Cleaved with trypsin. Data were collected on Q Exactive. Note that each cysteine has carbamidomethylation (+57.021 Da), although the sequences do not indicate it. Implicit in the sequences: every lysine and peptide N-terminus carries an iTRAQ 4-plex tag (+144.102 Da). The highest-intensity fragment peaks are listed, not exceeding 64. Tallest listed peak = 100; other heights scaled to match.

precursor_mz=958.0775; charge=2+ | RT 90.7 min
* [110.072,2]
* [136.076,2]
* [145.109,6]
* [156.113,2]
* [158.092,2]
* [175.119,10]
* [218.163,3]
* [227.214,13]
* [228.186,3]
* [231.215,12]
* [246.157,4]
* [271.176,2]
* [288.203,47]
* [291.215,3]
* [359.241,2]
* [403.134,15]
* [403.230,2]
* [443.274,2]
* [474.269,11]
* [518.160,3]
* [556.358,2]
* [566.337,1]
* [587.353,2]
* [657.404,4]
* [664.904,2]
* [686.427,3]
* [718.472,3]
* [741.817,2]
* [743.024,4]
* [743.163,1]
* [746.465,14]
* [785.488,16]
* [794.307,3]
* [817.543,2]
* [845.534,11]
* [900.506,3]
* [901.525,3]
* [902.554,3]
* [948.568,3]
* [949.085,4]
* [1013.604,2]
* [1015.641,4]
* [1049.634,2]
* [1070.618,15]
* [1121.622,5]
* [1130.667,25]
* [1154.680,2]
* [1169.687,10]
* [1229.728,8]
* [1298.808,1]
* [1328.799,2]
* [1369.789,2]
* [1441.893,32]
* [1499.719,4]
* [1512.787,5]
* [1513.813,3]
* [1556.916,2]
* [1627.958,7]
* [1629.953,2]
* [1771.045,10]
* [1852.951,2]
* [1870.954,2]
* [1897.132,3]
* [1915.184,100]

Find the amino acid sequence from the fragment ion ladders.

Precursor neutral mass is 1914.140 Da (m/z 958.0775, charge state 2+).

The y series is read from the C-terminus and starts from water plus a proton (19.018):
y1 175.119: +156.101 = R
y2 288.203: +113.084 = L/I
y3 403.230: +115.027 = D
y5 587.353: +184.123 = a gap (could be A + L/I, in either order)
y6 686.427: +99.074 = V
y7 785.488: +99.061 = V
y8 900.506: +115.018 = D
y9 1013.604: +113.098 = L/I
y10 1070.618: +57.014 = G
y11 1169.687: +99.069 = V
y13 1556.916: +387.229 = a gap (could be D + K(+144.10), in either order)
End of the y ladder to MH+: 358.23 = a gap (could be L/I + T, after taking off the terminal +144.10, in either order)

The b series is read from the N-terminus and starts from a proton (1.007):
b1 246.157: +245.150 = T with the terminal +144.10
b2 359.241: +113.084 = L/I
b3 474.269: +115.028 = D
b4 746.465: +272.196 = K(+144.10)
b5 845.534: +99.069 = V
b6 902.554: +57.020 = G
b7 1015.641: +113.087 = L/I
b8 1130.667: +115.026 = D
b9 1229.728: +99.061 = V
b10 1328.799: +99.071 = V
b11 1441.893: +113.094 = L/I
b? 1627.958: +186.065 = a gap (could be W, or A + D, or E + G, in either order)
Last b ion to whole peptide (MH+, less water): 269.18 = a gap (could be L/I + R, in either order)

Joining the ladders at b 1441.893 and y 403.230: 71.03 = A

The matching sequence is TIDKVGIDVVLADLR, which has a calculated mass of 1914.139 Da. The masses do not tell L from I, so that choice is not read from the ladders.

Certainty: 99%
Assigned peaks:
| m/z | ion |
|---|---|
| 175.119 | y1 |
| 288.203 | y2 |
| 403.230 | y3 |
| 587.353 | y5 |
| 686.427 | y6 |
| 785.488 | y7 |
| 900.506 | y8 |
| 1013.604 | y9 |
| 1070.618 | y10 |
| 1169.687 | y11 |
| 1556.916 | y13 |
| 246.157 | b1 |
| 359.241 | b2 |
| 474.269 | b3 |
| 746.465 | b4 |
| 845.534 | b5 |
| 902.554 | b6 |
| 1015.641 | b7 |
| 1130.667 | b8 |
| 1229.728 | b9 |
| 1328.799 | b10 |
| 664.904 | b10^2 |
| 1441.893 | b11 |
| 1627.958 | b13 |
| 158.092 | y1-17 |
| 271.176 | y2-17 |
| 218.163 | a1 |
| 718.472 | a4 |
| 817.543 | a5 |
| 145.109 | tag ion |